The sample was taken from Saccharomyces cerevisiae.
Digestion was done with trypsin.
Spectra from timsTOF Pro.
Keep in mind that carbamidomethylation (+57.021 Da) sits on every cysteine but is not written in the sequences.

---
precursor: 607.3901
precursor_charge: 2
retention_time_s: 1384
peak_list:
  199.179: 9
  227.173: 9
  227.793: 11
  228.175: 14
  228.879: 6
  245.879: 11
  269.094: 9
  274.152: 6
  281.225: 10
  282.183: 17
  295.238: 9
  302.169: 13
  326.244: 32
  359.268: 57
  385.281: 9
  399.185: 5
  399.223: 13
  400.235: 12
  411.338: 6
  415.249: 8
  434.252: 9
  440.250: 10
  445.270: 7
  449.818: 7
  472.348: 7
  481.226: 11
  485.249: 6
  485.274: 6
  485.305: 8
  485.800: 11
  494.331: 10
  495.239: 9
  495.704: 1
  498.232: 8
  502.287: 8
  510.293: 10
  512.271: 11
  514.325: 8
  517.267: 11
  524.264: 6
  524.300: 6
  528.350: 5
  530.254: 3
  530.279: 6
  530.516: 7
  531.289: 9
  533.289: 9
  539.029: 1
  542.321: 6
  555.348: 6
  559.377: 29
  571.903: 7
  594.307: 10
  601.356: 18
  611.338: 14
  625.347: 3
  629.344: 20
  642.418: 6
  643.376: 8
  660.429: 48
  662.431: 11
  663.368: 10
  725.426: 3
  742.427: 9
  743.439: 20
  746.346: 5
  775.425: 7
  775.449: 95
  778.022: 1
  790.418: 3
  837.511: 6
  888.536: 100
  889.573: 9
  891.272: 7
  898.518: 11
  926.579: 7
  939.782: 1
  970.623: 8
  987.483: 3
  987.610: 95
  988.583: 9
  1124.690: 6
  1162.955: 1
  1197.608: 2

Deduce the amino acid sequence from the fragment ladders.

With m/z 607.3901 and charge 2+, the precursor has a neutral mass of 1212.766 Da.

The y-ion series, read from the C-terminus, with a start of 19.018 (water plus a proton):
y ion 359.268: +340.250 = a gap that this step does not resolve
y ion 472.348: +113.080 = L/I
y ion 559.377: +87.029 = S
y ion 660.429: +101.052 = T
y ion 775.449: +115.020 = D
y ion 888.536: +113.087 = L/I
y ion 987.610: +99.074 = V
How far from the last y ion to MH+? 226.16 = tentatively L/I + L/I

b series, read from the N-terminus, beginning at a proton (1.007):
b2 227.173: +226.166 = tentatively L/I + L/I
b3 326.244: +99.071 = V
b ion 742.427: +416.183 = a gap that this step does not resolve

What the steps support is <gap 226.166>VLDTSL<gap 340.250>; they leave the rest open. L is written for L/I.

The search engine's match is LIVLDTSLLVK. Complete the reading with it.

- LI: calculated 226.168, observed 226.166
- LVK: calculated 340.247, observed 340.250
The whole peptide comes to 1212.769 Da, against 1212.766 measured.

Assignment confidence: 99%
Explained peaks:
  199.179 a2
  227.173 b2
  302.169 int. TSL
  326.244 b3
  359.268 y3
  472.348 y4
  485.305 y9-H2O^2+
  485.800 y9-NH3^2+
  559.377 y5
  642.418 y6-H2O
  660.429 y6
  742.427 b7
  775.449 y7
  837.511 b8-H2O
  888.536 y8
  987.610 y9